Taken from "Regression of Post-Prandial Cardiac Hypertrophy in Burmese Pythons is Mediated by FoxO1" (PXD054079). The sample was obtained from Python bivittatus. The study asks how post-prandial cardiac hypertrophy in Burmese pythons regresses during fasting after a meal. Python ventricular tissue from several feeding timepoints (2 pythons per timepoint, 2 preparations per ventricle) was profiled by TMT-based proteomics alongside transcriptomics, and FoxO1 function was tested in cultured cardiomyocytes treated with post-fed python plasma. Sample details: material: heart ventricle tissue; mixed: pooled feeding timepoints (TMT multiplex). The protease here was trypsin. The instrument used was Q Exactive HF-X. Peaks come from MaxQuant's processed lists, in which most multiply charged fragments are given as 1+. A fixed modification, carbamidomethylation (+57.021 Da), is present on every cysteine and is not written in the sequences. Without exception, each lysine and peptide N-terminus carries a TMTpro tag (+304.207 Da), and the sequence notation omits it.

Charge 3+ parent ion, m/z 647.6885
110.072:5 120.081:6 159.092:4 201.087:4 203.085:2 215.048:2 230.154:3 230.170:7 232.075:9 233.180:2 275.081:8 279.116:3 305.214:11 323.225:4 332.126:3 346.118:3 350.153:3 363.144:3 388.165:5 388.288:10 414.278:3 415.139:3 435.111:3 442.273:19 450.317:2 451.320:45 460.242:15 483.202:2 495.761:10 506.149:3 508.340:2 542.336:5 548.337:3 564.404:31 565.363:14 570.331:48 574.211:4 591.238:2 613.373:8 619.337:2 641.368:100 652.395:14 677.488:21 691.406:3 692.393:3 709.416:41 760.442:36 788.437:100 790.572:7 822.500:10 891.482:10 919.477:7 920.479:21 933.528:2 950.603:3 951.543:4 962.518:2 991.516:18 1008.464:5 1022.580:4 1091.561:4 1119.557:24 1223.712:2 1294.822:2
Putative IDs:
- HQAFMAELGSNK	99%
PTMs: only the fixed ones
Elemental formula: C73[13C]14H139N19[15N]4O24S
Explained intensity: 74%
Bond coverage: 11 of 11
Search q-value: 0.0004
Organism: Python bivittatus
Measured neutral mass: 1940.044 Da
Order not fixed by the main ion series: none
What each peak is: 451.320 [y1 +K], 565.363 [y2 +N], 652.395 [y3 +S], 709.416 [y4 +G], 822.500 [y5 +L], 951.543 [y6 +E], 1022.580 [y7 +A], 442.273 [b1 +H], 570.331 [b2 +Q], 641.368 [b3 +A], 788.437 [b4 +F], 919.477 [b5 +M], 460.242 [b5++], 495.761 [b6++ +A], 1119.557 [b7 +E], 548.337 [y2-NH3], 691.406 [y4-H2O], 692.393 [y4-NH3], 933.528 [y6-H2O], 414.278 [a1], 542.336 [a2], 613.373 [a3], 760.442 [a4], 891.482 [a5], 1091.561 [a7], 201.087 [internal-AE], 203.085 [internal-MA], 279.116 [internal-FM], 332.126 [internal-MAE], 350.153 [internal-AFM], 110.072 [imm. H], 120.081 [imm. F], 305.214 [intact tag]